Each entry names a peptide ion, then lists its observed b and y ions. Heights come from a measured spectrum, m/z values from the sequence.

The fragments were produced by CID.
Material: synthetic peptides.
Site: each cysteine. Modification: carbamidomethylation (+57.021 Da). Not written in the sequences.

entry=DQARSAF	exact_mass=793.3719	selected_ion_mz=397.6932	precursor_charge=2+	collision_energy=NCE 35
mz | Relative | assignment
--- | --- | ---
166.086 | 460 | y1+
237.123 | 40 | y2+
244.093 | 530 | b2+
276.150 | 20 | y5++
315.130 | 310 | b3+
324.155 | 70 | y3+
340.180 | 120 | y6++
471.231 | 70 | b4+
480.257 | 160 | y4+
551.294 | 1000 | y5+
558.263 | 70 | b5+
629.300 | 720 | b6+
$$$$

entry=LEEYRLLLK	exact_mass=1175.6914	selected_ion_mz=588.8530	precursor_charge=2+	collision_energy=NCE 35
mz | Relative | assignment
--- | --- | ---
243.134 | 220 | b2+
243.686 | 50 | y4++
260.197 | 200 | y2+
321.737 | 20 | y5++
346.174 | 20 | b5++
372.177 | 90 | b3+
373.281 | 90 | y3+
402.716 | 70 | b6++
403.268 | 190 | y6++
459.258 | 210 | b7++
467.790 | 780 | y7++
486.365 | 130 | y4+
515.800 | 100 | b8++
532.311 | 520 | y8++
535.240 | 80 | b4+
642.466 | 130 | y5+
691.341 | 170 | b5+
804.425 | 170 | b6+
805.529 | 450 | y6+
917.509 | 950 | b7+
934.572 | 440 | y7+
1030.593 | 1000 | b8+
1063.615 | 50 | y8+
$$$$

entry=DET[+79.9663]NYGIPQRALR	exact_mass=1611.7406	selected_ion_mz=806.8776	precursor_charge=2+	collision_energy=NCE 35
mz | Relative | assignment
--- | --- | ---
359.240 | 20 | y3+
370.730 | 40 | y6++
427.272 | 20 | y7++
455.783 | 70 | y8++
537.314 | 140 | y9++
594.336 | 660 | y10++
627.761 | 20 | b10++
643.400 | 10 | y5+
663.280 | 10 | b11++
684.843 | 60 | y11++
703.197 | 40 | b5+
740.453 | 820 | y6+
749.364 | 1000 | y12++
760.219 | 30 | b6+
853.537 | 20 | y7+
873.303 | 30 | b7+
910.558 | 40 | y8+
1438.636 | 20 | b12+
$$$$

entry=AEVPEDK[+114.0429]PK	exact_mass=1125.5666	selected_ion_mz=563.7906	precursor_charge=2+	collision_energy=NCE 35
mz | Relative | assignment
--- | --- | ---
201.087 | 240 | b2+
300.155 | 210 | b3+
301.169 | 30 | y4++
397.208 | 20 | b4+
414.217 | 740 | y6++
463.751 | 640 | y7++
486.303 | 100 | y3+
526.251 | 20 | b5+
528.272 | 30 | y8++
601.330 | 30 | y4+
641.278 | 40 | b6+
730.373 | 20 | y5+
827.426 | 1000 | y6+
883.416 | 20 | b7+
926.494 | 70 | y7+
$$$$

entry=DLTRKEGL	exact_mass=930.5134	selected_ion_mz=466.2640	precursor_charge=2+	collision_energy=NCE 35
mz | Relative | assignment
--- | --- | ---
189.123 | 40 | y2+
229.118 | 50 | b2+
330.166 | 20 | b3+
352.208 | 260 | y6++
372.206 | 200 | b6++
400.717 | 170 | b7++
408.751 | 1000 | y7++
446.261 | 40 | y4+
486.267 | 40 | b4+
602.362 | 50 | y5+
614.362 | 130 | b5+
703.410 | 220 | y6+
743.405 | 50 | b6+
800.426 | 20 | b7+
$$$$

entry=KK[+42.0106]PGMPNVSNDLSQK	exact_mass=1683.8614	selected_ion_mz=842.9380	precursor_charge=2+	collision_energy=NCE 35
mz | Relative | assignment
--- | --- | ---
299.208 | 210 | b2+
362.203 | 20 | y3+
453.282 | 10 | b4+
475.287 | 70 | y4+
551.280 | 20 | y10++
584.323 | 60 | b5+
590.314 | 10 | y5+
605.798 | 30 | b11++
616.801 | 10 | y11++
662.340 | 10 | b12++
693.838 | 190 | y13++
704.357 | 20 | y6+
705.856 | 10 | b13++
769.885 | 40 | b14++
778.891 | 580 | y14++
791.389 | 80 | y7+
795.418 | 10 | b7+
890.458 | 20 | y8+
894.487 | 40 | b8+
981.519 | 10 | b9+
1004.501 | 10 | y9+
1095.562 | 10 | b10+
1101.553 | 330 | y10+
1210.589 | 100 | b11+
1232.594 | 10 | y11+
1289.615 | 30 | y12+
1323.673 | 40 | b12+
1386.668 | 1000 | y13+
1410.705 | 40 | b13+
1538.763 | 20 | b14+
$$$$

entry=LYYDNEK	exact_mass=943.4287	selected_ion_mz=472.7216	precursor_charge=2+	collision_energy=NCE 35
mz | Relative | assignment
--- | --- | ---
277.155 | 260 | b2+
390.198 | 20 | y3+
416.180 | 10 | y6++
440.218 | 20 | b3+
505.225 | 60 | y4+
668.289 | 1000 | y5+
669.288 | 440 | b5+
831.352 | 90 | y6+
$$$$

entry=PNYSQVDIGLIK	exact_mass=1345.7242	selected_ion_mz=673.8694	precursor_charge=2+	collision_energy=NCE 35
mz | Relative | assignment
--- | --- | ---
212.103 | 200 | b2+
260.197 | 90 | y2+
329.710 | 50 | y6++
373.281 | 90 | y3+
375.166 | 260 | b3+
379.245 | 20 | y7++
430.302 | 290 | y4+
443.274 | 50 | y8++
462.198 | 90 | b4+
543.386 | 750 | y5+
568.322 | 70 | y10++
590.257 | 180 | b5+
625.343 | 60 | y11++
658.413 | 530 | y6+
689.325 | 120 | b6+
757.482 | 650 | y7+
804.352 | 500 | b7+
885.540 | 430 | y8+
917.436 | 100 | b8+
972.572 | 1000 | y9+
974.458 | 140 | b9+
1087.542 | 180 | b10+
1135.636 | 840 | y10+
1200.626 | 280 | b11+
1249.679 | 170 | y11+
$$$$

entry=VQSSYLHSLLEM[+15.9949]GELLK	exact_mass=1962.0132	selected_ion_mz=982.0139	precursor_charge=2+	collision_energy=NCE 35
mz | Relative | assignment
--- | --- | ---
315.166 | 50 | b3+
373.281 | 90 | y3+
402.198 | 30 | b4+
474.757 | 40 | y8++
502.324 | 20 | y4+
508.264 | 30 | b9++
531.299 | 20 | y9++
559.345 | 140 | y5+
564.806 | 60 | b10++
565.262 | 80 | b5+
574.815 | 30 | y10++
643.345 | 90 | y11++
678.346 | 100 | b6+
699.887 | 50 | y12++
702.845 | 100 | b12++
706.380 | 310 | y6+
731.356 | 20 | b13++
781.418 | 70 | y13++
795.877 | 120 | b14++
815.405 | 640 | b7+
824.934 | 200 | y14++
835.423 | 540 | y7+
852.419 | 190 | b15++
868.450 | 890 | y15++
902.437 | 280 | b8+
908.961 | 110 | b16++
932.480 | 270 | y16++
948.507 | 550 | y8+
1015.521 | 260 | b9+
1061.591 | 390 | y9+
1128.605 | 490 | b10+
1148.623 | 1000 | y10+
1257.647 | 400 | b11+
1285.682 | 980 | y11+
1398.766 | 350 | y12+
1404.683 | 220 | b12+
1561.829 | 110 | y13+
1590.747 | 140 | b14+
1648.861 | 40 | y14+
1703.831 | 150 | b15+
1735.894 | 160 | y15+
1816.915 | 130 | b16+
$$$$

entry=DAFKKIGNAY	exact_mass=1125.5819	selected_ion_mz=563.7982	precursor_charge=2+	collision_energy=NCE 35
mz | Relative | assignment
--- | --- | ---
182.081 | 80 | y1+
187.071 | 70 | b2+
253.118 | 90 | y2+
334.140 | 80 | b3+
380.721 | 20 | b7++
397.232 | 120 | y7++
424.183 | 30 | y4+
437.743 | 30 | b8++
462.235 | 110 | b4+
470.766 | 860 | y8++
473.261 | 130 | b9++
506.285 | 1000 | y9++
537.267 | 90 | y5+
590.330 | 80 | b5+
665.362 | 570 | y6+
703.414 | 160 | b6+
760.435 | 110 | b7+
793.457 | 470 | y7+
874.478 | 60 | b8+
940.525 | 110 | y8+
945.515 | 60 | b9+
$$$$

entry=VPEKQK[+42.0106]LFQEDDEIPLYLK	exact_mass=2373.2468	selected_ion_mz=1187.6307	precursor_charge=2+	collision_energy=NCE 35
mz | Relative | assignment
--- | --- | ---
423.260 | 100 | y3+
454.266 | 50 | b4+
536.344 | 20 | y4+
582.325 | 70 | b5+
617.814 | 20 | y10++
633.397 | 1000 | y5+
635.346 | 60 | b10++
746.481 | 140 | y6+
750.372 | 10 | b12++
752.430 | 160 | b6+
811.919 | 10 | y13++
814.894 | 10 | b13++
865.514 | 360 | b7+
871.436 | 40 | b14++
875.524 | 230 | y7+
896.972 | 20 | y14++
919.962 | 30 | b15++
961.001 | 20 | y15++
976.504 | 40 | b16++
990.551 | 310 | y8+
1012.583 | 290 | b8+
1025.049 | 530 | y16++
1058.036 | 50 | b17++
1089.570 | 60 | y17++
1105.578 | 230 | y9+
1114.578 | 80 | b18++
1138.096 | 280 | y18++
1140.641 | 180 | b9+
1234.620 | 210 | y10+
1269.684 | 130 | b10+
1362.679 | 180 | y11+
1384.711 | 220 | b11+
1499.738 | 200 | b12+
1509.747 | 460 | y12+
1622.831 | 230 | y13+
1628.780 | 170 | b13+
1741.864 | 960 | b14+
1792.937 | 130 | y14+
1838.917 | 10 | b15+
1920.995 | 60 | y15+
1952.001 | 70 | b16+
$$$$

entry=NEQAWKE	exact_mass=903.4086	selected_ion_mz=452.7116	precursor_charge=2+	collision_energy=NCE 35
mz | Relative | assignment
--- | --- | ---
148.060 | 190 | y1+
244.093 | 260 | b2+
276.155 | 510 | y2+
331.169 | 20 | y5++
372.151 | 290 | b3+
379.185 | 160 | b6++
395.690 | 110 | y6++
443.188 | 1000 | b4+
462.235 | 270 | y3+
533.272 | 410 | y4+
629.268 | 640 | b5+
661.330 | 560 | y5+
757.363 | 340 | b6+
790.373 | 20 | y6+
$$$$

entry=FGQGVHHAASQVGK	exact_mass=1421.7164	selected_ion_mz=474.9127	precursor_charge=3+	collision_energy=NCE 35
mz | Relative | assignment
--- | --- | ---
147.113 | 22 | y1+
204.134 | 43 | y2+
205.097 | 196 | b2+
303.203 | 33 | y3+
313.656 | 22 | b6++
330.687 | 33 | y7++
333.156 | 109 | b3+
382.185 | 141 | b7++
390.177 | 43 | b4+
399.217 | 315 | y8++
417.704 | 228 | b8++
431.261 | 109 | y4+
453.222 | 391 | b9++
489.246 | 33 | b5+
496.738 | 22 | b10++
517.281 | 163 | y10++
518.293 | 109 | y5+
545.791 | 957 | y11++
560.768 | 109 | b11++
589.330 | 207 | y6+
609.821 | 652 | y12++
626.305 | 98 | b6+
638.331 | 1000 | y13++
638.813 | 978 | b13++
660.367 | 174 | y7+
763.363 | 33 | b7+
797.426 | 54 | y8+
$$$$

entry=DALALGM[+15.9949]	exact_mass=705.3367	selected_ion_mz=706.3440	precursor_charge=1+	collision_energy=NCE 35
mz | Relative | assignment
--- | --- | ---
223.075 | 50 | y2+
300.155 | 140 | b3+
336.159 | 280 | y3+
371.193 | 420 | b4+
407.196 | 290 | y4+
484.277 | 830 | b5+
520.280 | 190 | y5+
541.298 | 1000 | b6+
591.317 | 50 | y6+
$$$$